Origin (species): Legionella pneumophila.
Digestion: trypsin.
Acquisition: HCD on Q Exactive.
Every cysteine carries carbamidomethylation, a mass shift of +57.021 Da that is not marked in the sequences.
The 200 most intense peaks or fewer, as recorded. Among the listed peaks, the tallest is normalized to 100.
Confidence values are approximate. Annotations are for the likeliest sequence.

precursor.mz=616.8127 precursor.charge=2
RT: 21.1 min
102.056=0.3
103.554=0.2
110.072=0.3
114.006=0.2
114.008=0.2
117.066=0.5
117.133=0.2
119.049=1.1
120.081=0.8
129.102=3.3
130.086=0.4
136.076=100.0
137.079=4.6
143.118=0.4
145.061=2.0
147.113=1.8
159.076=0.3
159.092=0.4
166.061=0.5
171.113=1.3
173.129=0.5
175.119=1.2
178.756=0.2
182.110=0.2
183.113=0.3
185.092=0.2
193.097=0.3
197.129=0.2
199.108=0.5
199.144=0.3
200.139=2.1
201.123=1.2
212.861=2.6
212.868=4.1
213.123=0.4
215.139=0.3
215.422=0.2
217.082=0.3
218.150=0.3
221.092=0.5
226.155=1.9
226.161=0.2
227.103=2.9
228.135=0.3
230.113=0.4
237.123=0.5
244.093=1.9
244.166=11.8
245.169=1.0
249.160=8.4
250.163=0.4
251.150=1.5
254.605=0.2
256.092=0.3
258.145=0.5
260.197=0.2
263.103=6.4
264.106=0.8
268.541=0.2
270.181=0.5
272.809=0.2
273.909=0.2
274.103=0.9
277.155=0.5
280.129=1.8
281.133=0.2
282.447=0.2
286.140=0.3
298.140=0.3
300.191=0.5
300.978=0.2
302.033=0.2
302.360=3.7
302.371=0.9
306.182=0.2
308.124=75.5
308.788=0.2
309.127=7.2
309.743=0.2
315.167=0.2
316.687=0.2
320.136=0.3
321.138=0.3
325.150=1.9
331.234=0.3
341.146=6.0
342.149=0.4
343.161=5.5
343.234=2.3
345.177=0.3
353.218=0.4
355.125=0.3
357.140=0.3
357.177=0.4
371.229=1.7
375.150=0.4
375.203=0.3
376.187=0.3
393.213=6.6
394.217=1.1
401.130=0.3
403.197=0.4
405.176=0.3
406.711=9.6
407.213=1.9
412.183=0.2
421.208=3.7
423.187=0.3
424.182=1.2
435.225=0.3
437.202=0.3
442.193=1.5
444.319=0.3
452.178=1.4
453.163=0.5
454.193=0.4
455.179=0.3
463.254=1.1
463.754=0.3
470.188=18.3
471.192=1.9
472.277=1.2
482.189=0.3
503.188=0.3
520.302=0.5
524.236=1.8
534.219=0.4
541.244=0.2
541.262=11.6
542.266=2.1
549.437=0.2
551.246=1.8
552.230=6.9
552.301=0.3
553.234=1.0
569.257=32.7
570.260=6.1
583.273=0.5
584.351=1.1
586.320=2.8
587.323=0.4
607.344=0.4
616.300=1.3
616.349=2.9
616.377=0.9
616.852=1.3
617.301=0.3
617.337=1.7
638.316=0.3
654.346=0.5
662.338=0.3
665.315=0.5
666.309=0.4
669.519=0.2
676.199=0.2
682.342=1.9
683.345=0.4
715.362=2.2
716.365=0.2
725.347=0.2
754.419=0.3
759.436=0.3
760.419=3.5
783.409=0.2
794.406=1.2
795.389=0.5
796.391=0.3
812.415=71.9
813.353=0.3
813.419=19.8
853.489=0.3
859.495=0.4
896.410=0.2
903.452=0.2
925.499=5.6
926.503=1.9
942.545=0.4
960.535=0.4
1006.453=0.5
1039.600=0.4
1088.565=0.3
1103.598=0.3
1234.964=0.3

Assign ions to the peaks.
- imm Y, 136.076
- b3, 308.124
- y7, 812.415
- int(PENEV), 569.257
- y7 isotope, 813.419
- int(PENE), 470.188
- y2, 244.166
- y7^2, 406.711
- int(YI-CO), 249.160
- b3 isotope, 309.127
- a4, 393.213
- int(PENEV) isotope, 570.260
- int(PEN), 341.146
- y8, 925.499
- int(NEV), 343.161
- imm Y isotope, 137.079
- b4, 421.208
- y1-H2O, 129.102
- int(PE), 227.103
- y5, 586.320
- y3, 343.234
- y6, 715.362
- b2, 145.061
- int(PENE) isotope, 471.192
- int(EN), 244.093
- y8 isotope, 926.503
- int(NEV-H2O), 325.150
- y7^2 isotope, 407.213
- y2-H2O, 226.155
- y1, 147.113
- a3, 280.129
- y7-H2O, 794.406
- y4, 472.277
- a4 isotope, 394.217
- y8^2, 463.254
- y2 isotope, 245.169
- int(PE-CO), 199.108
- a2, 117.066
- y7-NH3, 795.389
- int(YI), 277.155
- int(GY), 221.092
- int(PEN) isotope, 342.149
- b4-H2O, 403.197
- int(YI-CO) isotope, 250.163
- y5 isotope, 587.323
- y1-NH3, 130.086
- int(PENEVP), 666.309
- y9, 1088.565
- y7-NH3 isotope, 796.391
- y8^2 isotope, 463.754
- int(GY-CO), 193.097
- imm E, 102.056
- a3 isotope, 281.133
- y6 isotope, 716.365
- int(VP), 197.129

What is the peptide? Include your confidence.
SGYIPENEVPK (prob. 99%)

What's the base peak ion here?
It is imm Y at m/z 136.076: the immonium ion of tyrosine.

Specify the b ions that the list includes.
b2, b3 and b4.

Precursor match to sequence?
m/z (calc) = 616.8115; error = +1.9 ppm.

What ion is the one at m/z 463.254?
The peak at m/z 463.254 comes from y8^2, that is, the last 8 residues (IPENEVPK), charge 2+.